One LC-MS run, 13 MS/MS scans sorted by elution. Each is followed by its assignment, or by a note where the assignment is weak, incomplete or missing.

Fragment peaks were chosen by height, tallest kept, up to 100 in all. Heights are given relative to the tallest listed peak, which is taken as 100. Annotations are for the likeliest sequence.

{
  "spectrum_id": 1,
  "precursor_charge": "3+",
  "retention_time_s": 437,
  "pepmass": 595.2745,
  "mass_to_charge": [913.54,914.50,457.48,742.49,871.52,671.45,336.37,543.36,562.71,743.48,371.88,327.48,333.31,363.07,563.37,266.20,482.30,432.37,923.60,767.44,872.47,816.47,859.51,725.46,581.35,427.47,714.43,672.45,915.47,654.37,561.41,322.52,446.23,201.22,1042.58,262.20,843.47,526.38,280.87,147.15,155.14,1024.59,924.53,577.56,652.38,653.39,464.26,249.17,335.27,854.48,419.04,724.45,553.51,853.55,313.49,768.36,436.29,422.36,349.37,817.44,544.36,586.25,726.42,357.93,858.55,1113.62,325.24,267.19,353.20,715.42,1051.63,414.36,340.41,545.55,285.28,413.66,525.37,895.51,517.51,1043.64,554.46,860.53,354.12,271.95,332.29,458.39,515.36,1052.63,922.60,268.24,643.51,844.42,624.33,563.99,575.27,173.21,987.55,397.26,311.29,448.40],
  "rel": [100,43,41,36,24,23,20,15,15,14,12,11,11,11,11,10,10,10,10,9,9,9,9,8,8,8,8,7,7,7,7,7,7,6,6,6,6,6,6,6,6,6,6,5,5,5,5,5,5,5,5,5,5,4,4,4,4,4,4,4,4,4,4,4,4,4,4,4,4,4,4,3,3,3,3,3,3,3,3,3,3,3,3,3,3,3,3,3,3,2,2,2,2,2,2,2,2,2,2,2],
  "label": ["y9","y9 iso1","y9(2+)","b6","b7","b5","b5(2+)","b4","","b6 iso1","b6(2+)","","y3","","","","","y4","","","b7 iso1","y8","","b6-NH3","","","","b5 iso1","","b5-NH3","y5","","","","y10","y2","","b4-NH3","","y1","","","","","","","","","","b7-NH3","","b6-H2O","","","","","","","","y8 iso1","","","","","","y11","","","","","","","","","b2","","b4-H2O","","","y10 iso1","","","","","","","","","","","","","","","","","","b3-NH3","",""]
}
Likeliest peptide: QREEQAEPDGT[Dehydrated]EVADK
Conf.: 45%
Also possible: QREEQAEPD[Dehydrated]GTEVADK, probability 45%
Observed mass: 1782.802 Da

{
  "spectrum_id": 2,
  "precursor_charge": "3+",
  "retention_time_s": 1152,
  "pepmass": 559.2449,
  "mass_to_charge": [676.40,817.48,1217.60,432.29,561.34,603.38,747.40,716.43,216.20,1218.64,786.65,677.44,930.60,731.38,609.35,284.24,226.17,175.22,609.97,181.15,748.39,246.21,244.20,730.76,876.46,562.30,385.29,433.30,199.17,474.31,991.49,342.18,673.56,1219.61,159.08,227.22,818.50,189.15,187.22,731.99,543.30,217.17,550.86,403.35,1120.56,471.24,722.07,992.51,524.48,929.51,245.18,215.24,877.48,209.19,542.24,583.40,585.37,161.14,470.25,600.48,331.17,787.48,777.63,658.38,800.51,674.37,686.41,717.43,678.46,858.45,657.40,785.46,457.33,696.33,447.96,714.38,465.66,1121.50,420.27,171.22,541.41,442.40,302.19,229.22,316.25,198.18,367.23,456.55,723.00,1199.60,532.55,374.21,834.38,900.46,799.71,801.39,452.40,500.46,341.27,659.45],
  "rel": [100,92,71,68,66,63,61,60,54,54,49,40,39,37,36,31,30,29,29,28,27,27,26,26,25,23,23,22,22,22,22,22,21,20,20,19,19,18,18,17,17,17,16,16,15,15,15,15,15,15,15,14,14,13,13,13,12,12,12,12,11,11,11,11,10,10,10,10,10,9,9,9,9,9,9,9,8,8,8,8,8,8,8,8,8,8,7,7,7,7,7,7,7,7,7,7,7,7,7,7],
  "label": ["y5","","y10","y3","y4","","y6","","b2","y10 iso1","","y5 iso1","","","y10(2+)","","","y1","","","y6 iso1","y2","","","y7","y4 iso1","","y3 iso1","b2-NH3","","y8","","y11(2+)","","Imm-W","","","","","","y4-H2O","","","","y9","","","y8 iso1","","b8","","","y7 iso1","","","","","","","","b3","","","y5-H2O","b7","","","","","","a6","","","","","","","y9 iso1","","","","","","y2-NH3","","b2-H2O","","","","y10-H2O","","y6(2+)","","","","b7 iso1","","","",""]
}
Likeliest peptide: SQN[Deamidated]KPEDEADEWAR
Conf.: 90%
Also possible: SQ[Deamidated]NKPEDEADEWAR, probability 5%
PTMs: deamidation on N3; Observed mass: 1674.713 Da

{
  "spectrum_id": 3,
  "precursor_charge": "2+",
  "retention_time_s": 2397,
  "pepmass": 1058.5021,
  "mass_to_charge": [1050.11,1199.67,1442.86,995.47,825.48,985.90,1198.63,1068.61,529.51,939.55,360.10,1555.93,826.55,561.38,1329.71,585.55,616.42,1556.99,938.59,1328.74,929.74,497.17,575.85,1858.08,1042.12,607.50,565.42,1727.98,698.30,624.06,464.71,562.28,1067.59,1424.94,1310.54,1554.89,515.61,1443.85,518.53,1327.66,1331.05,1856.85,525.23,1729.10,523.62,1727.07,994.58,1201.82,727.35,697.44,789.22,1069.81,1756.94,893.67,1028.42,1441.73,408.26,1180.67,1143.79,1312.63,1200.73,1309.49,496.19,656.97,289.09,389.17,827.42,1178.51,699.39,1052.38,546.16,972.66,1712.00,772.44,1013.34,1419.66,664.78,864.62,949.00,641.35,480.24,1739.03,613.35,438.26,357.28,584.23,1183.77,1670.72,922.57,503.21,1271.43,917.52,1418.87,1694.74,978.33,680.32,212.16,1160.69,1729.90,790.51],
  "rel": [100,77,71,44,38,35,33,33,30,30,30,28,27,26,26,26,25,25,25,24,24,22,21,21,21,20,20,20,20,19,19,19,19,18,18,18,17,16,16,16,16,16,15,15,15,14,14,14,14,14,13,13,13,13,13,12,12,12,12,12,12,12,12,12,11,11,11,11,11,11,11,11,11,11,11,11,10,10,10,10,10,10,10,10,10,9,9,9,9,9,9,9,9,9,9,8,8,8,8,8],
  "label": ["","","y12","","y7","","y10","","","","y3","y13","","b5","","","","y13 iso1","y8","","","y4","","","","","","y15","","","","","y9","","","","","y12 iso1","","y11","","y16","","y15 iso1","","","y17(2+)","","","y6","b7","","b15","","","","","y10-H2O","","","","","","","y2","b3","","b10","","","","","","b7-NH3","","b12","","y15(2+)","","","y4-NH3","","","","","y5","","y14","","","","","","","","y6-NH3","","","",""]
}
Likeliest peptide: KMEGDLN[Deamidated]EMEIQLSHANR
Conf.: 90%
PTMs: deamidation on N7; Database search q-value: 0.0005; Observed mass: 2114.990 Da

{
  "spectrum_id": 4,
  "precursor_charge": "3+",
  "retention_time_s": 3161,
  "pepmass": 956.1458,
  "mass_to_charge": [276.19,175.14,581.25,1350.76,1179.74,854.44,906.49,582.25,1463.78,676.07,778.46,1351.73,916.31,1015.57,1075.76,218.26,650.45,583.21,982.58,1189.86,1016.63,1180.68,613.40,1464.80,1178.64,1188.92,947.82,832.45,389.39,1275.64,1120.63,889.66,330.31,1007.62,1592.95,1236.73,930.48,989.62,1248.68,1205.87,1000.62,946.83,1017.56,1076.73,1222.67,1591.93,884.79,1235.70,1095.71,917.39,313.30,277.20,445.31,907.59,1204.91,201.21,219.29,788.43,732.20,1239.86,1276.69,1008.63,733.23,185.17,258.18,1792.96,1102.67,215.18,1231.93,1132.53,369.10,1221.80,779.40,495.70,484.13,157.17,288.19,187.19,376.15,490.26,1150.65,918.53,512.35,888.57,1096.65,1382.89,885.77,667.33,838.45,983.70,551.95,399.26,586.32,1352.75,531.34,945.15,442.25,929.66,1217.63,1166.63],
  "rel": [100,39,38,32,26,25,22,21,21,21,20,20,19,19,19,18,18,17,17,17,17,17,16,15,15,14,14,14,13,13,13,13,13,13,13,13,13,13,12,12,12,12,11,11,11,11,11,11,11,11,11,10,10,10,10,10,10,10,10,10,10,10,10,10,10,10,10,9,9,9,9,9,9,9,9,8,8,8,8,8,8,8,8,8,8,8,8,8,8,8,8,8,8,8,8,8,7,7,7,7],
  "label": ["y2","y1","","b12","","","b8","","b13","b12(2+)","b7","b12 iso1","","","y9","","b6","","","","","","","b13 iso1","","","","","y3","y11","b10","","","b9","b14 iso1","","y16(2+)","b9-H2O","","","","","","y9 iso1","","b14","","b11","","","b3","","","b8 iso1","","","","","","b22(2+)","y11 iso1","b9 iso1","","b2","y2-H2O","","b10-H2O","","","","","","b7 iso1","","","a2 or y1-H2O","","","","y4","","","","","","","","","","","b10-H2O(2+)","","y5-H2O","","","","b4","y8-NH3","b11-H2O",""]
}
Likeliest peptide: ALQEAHQQTLDDLQAEEDKVNTLTK[Formyl]
Conf.: 75%
Also possible: ALQEAHQQTLDDLQAEEDKVNTLT[Formyl]K, probability 15%
Observed mass: 2865.416 Da

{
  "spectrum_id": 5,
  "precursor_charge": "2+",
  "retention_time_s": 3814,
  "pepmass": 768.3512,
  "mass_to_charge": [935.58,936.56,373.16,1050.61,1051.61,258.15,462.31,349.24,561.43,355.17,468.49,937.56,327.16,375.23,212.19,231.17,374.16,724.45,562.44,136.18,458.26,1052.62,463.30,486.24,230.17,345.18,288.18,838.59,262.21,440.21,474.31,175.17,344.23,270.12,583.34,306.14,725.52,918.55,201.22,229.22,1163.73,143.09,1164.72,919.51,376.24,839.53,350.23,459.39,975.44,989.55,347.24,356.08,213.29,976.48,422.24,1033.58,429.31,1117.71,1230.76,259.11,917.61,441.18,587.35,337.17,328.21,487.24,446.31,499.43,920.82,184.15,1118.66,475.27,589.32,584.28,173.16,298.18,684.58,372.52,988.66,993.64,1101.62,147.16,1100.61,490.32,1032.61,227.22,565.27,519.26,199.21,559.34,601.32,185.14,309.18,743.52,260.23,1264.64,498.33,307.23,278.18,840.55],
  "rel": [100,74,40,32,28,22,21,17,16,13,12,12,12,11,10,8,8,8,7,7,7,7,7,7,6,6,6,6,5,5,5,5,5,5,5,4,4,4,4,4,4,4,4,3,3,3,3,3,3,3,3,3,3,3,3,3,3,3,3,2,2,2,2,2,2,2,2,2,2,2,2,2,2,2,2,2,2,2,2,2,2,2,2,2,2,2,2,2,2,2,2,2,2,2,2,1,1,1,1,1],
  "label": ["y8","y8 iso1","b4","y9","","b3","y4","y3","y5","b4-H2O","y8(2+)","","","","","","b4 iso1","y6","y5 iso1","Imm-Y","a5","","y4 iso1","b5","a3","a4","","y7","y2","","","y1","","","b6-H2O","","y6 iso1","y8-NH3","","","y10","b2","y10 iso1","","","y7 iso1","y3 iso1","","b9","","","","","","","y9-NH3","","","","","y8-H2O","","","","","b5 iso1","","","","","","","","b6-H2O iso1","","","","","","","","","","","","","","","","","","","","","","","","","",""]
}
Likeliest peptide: [Formyl]-GGDDLDPNYVLSSR
Conf.: 80%
Also possible: something else, probability 20%
Observed mass: 1534.688 Da

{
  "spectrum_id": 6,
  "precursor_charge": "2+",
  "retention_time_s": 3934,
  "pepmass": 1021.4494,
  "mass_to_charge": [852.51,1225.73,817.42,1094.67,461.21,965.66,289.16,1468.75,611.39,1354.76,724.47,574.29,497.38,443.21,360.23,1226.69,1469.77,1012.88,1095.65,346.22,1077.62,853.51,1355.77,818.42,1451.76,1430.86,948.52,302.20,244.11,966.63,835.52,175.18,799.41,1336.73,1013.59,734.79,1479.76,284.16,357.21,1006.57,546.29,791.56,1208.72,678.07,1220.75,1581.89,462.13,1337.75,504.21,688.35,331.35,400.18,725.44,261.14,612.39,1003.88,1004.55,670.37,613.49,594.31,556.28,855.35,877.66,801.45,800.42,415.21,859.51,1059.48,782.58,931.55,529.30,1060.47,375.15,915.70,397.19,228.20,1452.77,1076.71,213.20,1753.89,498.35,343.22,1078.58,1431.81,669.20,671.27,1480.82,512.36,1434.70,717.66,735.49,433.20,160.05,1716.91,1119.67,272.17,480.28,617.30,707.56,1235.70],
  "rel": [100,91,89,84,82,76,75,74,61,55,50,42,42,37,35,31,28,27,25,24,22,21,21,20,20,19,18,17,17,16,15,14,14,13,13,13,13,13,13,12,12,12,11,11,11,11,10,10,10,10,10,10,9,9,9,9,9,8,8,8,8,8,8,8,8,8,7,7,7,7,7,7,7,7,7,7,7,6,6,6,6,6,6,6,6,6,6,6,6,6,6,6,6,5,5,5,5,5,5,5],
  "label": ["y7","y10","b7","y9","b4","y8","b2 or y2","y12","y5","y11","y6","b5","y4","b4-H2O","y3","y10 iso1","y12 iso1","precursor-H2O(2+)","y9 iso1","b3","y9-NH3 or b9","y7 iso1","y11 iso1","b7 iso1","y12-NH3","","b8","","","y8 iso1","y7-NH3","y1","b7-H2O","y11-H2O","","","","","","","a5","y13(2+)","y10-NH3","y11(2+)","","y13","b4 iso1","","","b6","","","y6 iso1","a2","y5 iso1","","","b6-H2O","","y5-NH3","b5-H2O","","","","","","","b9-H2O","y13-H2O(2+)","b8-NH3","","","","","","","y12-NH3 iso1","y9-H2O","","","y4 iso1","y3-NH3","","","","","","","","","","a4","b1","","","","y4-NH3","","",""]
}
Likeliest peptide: [Formyl]-MEGDLNEMEIQLNHANR
Conf.: 50%
Also possible: something else, probability 50%
Observed mass: 2040.884 Da

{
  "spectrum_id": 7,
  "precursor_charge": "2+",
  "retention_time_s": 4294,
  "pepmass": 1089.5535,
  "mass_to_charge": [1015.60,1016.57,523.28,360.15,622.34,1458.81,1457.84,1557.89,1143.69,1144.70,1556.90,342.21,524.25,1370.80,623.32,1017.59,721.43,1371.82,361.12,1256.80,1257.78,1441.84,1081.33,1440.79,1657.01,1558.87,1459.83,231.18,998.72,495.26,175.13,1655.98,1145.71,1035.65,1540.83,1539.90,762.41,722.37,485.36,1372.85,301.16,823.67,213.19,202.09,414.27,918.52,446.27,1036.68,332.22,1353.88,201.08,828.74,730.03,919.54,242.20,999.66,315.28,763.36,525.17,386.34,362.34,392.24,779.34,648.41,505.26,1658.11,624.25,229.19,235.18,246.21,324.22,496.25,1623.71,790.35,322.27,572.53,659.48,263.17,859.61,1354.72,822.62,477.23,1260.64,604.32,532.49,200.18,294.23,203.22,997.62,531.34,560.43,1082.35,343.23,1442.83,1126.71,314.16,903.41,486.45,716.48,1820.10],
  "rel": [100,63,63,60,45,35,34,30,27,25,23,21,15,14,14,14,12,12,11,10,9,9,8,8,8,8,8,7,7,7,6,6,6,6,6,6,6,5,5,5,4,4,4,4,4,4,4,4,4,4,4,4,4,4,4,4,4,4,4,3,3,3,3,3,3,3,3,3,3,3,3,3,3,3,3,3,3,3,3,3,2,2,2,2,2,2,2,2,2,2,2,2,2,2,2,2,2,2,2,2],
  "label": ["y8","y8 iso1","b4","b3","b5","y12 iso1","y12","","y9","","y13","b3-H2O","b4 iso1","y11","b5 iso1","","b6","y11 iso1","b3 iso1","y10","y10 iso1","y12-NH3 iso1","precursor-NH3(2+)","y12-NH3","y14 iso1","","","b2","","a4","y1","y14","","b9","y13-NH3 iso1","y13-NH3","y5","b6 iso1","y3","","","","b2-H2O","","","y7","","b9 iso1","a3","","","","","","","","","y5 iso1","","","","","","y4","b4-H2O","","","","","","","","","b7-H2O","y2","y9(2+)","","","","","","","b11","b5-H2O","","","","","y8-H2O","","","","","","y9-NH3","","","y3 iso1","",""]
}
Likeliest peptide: [Formyl]-TTEYVVSNLKPGVNYYFR
Conf.: 90%
PTMs: formylation on the N-terminus; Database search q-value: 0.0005; Observed mass: 2177.092 Da

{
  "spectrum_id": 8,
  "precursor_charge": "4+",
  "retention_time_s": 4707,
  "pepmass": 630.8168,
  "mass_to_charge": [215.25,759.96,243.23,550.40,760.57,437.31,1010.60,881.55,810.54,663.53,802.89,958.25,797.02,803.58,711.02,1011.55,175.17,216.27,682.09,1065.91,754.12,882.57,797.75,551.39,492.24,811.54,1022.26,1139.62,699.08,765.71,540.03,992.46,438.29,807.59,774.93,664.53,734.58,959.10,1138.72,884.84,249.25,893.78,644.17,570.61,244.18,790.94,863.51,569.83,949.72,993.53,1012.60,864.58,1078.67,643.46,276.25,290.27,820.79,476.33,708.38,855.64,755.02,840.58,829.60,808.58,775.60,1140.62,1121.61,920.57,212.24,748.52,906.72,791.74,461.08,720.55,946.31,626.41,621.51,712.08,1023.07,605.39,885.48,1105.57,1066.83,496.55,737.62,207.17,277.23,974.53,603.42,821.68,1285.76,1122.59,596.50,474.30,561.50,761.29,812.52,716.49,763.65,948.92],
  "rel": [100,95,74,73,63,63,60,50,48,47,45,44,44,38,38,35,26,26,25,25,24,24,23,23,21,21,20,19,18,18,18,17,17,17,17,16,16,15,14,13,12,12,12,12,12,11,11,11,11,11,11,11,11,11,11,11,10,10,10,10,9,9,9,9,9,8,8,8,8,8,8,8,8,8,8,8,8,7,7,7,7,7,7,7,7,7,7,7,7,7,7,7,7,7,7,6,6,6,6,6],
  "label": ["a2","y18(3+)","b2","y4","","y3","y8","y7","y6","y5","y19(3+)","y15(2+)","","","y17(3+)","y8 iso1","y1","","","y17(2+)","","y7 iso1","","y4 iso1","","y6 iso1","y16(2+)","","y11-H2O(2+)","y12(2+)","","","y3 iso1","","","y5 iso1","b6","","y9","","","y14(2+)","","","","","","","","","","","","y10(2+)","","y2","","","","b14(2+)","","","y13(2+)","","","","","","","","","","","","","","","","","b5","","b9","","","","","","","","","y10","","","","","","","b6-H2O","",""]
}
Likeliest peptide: IEFSKEQQDEFKEAFLLFDR at M+1
Conf.: 65%
Also possible: IEFSKEQ[Deamidated]QDEFKEAFLLFDR, probability 15%; IEFSKEQQ[Deamidated]DEFKEAFLLFDR, probability 5%; something else, probability 15%
Observed mass: 2519.238 Da (M+1 peak)

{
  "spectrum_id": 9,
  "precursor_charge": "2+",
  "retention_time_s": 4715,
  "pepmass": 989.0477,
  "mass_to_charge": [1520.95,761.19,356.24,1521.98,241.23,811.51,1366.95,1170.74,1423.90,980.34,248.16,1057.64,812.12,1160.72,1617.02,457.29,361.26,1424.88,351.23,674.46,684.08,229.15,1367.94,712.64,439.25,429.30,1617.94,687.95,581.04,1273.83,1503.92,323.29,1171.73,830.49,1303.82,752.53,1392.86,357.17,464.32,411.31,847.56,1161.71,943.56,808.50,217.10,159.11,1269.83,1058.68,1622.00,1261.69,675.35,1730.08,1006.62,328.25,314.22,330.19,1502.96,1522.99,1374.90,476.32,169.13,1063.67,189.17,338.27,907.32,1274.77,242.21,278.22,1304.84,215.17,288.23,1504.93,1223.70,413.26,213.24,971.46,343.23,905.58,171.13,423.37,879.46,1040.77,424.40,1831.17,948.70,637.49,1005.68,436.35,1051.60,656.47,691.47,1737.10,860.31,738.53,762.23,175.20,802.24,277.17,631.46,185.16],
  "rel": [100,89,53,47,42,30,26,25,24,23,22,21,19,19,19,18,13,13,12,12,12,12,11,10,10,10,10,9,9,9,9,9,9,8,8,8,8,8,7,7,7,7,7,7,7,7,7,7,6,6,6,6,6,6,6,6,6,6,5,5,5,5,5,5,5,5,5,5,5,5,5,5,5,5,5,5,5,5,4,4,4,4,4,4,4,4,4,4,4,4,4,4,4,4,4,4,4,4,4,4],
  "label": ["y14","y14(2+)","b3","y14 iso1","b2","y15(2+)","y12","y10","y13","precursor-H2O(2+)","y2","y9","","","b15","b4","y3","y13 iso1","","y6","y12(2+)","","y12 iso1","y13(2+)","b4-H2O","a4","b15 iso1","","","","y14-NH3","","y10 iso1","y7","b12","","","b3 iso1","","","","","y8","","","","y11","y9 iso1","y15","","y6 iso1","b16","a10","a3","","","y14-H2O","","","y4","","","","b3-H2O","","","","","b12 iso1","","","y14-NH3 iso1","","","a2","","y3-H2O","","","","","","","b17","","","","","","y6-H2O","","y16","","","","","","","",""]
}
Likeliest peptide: [Formyl]-VLDTPGPVLNLRPTDITK
Conf.: 85%
Also possible: something else, probability 15%
PTMs: formylation on the N-terminus; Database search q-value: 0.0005; Observed mass: 1976.081 Da

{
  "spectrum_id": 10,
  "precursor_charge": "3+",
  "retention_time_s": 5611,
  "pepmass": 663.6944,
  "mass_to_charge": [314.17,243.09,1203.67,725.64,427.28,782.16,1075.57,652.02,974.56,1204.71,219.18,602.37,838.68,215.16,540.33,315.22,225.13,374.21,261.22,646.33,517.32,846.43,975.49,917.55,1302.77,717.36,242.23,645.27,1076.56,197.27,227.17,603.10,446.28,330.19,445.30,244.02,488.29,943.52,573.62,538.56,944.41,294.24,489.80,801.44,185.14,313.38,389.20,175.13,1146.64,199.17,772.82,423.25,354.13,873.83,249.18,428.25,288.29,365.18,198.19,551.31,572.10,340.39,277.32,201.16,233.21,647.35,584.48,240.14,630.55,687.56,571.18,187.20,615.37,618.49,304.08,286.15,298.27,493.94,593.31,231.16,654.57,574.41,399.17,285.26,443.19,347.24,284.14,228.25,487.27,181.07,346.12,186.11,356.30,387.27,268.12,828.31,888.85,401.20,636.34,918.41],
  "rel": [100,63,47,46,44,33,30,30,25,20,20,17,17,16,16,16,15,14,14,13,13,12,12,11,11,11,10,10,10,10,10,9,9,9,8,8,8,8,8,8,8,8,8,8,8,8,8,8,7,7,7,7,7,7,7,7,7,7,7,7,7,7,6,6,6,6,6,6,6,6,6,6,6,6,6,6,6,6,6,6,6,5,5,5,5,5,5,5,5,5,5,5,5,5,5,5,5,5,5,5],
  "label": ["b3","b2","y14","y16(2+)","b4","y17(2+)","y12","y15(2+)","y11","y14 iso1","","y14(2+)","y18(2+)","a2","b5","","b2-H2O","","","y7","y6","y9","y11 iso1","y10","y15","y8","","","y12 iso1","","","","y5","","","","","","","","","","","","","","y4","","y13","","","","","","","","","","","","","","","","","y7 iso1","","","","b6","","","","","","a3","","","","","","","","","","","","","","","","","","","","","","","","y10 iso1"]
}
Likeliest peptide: [Formyl]-TLALLFVGATGAEAEAGGGKK
Conf.: 90%
PTMs: formylation on the N-terminus; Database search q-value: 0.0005; Observed mass: 1988.061 Da

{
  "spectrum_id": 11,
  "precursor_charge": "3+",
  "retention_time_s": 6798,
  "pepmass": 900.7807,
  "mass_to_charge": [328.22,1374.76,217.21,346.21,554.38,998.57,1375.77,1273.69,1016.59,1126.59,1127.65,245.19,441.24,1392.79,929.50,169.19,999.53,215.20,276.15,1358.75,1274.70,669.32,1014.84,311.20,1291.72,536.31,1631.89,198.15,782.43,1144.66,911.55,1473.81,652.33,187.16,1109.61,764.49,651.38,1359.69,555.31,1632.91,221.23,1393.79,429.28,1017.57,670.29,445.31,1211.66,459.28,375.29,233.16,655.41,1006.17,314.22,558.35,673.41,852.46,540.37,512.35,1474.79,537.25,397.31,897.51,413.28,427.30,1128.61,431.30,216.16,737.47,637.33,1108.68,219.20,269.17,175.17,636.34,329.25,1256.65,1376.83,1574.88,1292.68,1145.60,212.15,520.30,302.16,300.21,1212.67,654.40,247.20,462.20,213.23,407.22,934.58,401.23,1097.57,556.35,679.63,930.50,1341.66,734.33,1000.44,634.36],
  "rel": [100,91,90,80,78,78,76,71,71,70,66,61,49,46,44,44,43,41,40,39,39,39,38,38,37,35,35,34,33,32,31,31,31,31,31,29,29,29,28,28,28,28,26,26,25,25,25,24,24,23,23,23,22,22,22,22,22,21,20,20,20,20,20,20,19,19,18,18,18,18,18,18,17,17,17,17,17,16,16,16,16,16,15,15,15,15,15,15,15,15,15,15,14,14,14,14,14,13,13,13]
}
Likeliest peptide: no confident match
Observed mass: 2699.320 Da

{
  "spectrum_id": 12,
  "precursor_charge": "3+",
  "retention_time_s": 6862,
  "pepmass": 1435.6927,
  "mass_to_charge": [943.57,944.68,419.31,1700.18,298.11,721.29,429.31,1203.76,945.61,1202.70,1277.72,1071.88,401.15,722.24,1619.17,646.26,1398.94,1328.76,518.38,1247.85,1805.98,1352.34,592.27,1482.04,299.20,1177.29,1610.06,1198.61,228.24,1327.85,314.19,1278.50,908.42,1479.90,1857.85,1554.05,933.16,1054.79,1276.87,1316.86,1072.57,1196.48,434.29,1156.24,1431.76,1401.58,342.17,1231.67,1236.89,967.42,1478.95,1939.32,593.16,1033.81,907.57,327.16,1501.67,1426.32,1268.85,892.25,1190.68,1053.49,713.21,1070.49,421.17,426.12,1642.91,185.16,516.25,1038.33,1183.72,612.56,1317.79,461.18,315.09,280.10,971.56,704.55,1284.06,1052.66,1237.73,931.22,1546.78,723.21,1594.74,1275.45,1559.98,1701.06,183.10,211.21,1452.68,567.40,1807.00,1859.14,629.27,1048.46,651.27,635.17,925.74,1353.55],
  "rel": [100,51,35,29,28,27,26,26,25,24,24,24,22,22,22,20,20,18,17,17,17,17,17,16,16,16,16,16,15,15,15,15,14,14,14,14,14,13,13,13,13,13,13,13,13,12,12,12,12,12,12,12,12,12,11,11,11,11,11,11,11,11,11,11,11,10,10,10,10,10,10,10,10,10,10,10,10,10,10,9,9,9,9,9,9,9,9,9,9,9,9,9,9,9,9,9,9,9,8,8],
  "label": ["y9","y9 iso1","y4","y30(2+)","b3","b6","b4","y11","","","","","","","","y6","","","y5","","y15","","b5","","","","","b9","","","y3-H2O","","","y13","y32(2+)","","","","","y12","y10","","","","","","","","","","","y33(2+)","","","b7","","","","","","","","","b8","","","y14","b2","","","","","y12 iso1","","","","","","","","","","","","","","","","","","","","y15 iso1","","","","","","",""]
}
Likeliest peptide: SPLMYEWYQEYYVGAAHGLAGIYYYLMQ[Deamidated]PSLQVSQGK
Conf.: 85%
Also possible: SPLMYEWYQEYYVGAAHGLAGIYYYLMQPSLQVSQGK at M+1, probability 5%
PTMs: deamidation on Q28; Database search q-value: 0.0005; Observed mass: 4304.056 Da

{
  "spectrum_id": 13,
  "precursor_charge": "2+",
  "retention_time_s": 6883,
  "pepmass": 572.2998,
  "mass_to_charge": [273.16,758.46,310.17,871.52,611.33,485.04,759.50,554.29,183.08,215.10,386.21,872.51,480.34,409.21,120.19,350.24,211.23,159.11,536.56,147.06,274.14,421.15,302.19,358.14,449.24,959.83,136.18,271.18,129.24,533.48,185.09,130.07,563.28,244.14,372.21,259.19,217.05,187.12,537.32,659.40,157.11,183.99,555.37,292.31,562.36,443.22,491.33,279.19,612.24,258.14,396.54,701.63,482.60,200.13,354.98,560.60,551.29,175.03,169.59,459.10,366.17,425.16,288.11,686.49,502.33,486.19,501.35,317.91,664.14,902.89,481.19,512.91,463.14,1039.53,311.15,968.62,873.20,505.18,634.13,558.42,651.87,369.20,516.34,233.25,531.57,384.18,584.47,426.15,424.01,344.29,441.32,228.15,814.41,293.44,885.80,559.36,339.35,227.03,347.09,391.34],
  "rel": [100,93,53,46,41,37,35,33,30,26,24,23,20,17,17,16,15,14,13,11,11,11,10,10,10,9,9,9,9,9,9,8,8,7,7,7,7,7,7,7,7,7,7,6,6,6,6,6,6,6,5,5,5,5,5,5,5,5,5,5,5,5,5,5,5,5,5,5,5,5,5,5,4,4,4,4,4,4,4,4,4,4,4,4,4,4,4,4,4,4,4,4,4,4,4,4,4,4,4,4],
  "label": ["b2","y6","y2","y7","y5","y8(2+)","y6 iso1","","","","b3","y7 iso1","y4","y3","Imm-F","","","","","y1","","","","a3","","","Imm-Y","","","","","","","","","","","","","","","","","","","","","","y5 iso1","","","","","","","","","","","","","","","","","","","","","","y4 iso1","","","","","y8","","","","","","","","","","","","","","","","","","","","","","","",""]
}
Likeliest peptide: [Formyl]-FPLFMAVYK
Conf.: 75%
Also possible: something else, probability 25%
Observed mass: 1142.585 Da

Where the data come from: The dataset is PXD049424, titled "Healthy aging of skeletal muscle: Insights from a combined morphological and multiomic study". Organism(s): Homo sapiens. Sample details: material: skeletal muscle biopsy; clinical group: healthy (no neuromuscular disorder); extract: whole tissue protein lysate, tryptic digest. Protein digestion was performed with trypsin. Spectra were acquired by HCD fragmentation; the instrument was Orbitrap Fusion Lumos. Fragment masses are of low resolution, good to about 0.5 m/z.